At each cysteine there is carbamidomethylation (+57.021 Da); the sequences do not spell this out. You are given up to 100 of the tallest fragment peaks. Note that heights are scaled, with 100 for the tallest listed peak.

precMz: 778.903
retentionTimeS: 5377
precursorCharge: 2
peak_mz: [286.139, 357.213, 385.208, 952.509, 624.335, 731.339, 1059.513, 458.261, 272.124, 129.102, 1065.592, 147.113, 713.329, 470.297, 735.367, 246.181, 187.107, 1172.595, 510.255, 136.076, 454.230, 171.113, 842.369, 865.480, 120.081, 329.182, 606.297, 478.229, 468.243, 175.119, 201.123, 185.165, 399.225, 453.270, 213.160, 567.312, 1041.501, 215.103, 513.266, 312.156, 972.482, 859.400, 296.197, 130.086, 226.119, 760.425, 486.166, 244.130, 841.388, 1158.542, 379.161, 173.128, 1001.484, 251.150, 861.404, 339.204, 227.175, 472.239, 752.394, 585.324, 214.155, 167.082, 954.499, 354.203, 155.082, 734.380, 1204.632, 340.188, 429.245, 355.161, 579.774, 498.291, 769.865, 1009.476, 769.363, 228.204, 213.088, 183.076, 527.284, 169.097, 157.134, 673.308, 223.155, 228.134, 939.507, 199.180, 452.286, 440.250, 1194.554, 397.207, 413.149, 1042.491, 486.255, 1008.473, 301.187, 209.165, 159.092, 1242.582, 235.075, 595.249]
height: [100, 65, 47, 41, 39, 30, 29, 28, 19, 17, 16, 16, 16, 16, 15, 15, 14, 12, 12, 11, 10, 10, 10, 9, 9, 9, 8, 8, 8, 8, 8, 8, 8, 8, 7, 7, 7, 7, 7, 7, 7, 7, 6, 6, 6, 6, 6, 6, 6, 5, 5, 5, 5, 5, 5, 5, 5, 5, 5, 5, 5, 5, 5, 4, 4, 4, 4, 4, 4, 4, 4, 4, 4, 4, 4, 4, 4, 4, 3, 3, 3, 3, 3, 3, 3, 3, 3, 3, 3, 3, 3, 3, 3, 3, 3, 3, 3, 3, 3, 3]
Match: LGDVISIQP[+15.9949]CPDVK
Match confidence: high
Alternatives: none
Modified residues: oxidation on P9
Chemical formula: C67H113N17O23S
Intensity explained: 53%
Cleavages seen: 11 of 13
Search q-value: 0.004
Protein match: Transitional endoplasmic reticulum ATPase (VCP, P55072)
Protein's organism: Homo sapiens
Measured neutral mass: 1555.791 Da
Identified fragments:
y1 147.113
y2 246.181
y4 458.261
y6 731.339
y7 859.400
y8 972.482
y9 1059.513
y10 1172.595
b2 171.113
b3 286.139
b4 385.208
b5 498.291
b6 585.324
b9 939.507
y1-18 129.102
y1-17 130.086
y4-18 440.250
y6-18 713.329
y7-18 841.388
y7-17 842.369
y8-17^2 478.229
y9-18 1041.501
y9-17 1042.491
b6-18 567.312
a4 357.213
a5 470.297
int(GDV) 272.124
int(PDV) 312.156
int(SIQ) 329.182
int(P[+15.9949]CPD) 486.166

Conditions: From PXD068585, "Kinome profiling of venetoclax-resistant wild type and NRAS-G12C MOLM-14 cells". Sample species: Homo sapiens. Sample details: strain: MOLM-14; material: cells; genotype: NRAS G12C; extract: multiplexed kinase inhibitor bead enrichment. The peptides result from digestion with trypsin. Setup: Q Exactive HF, HCD.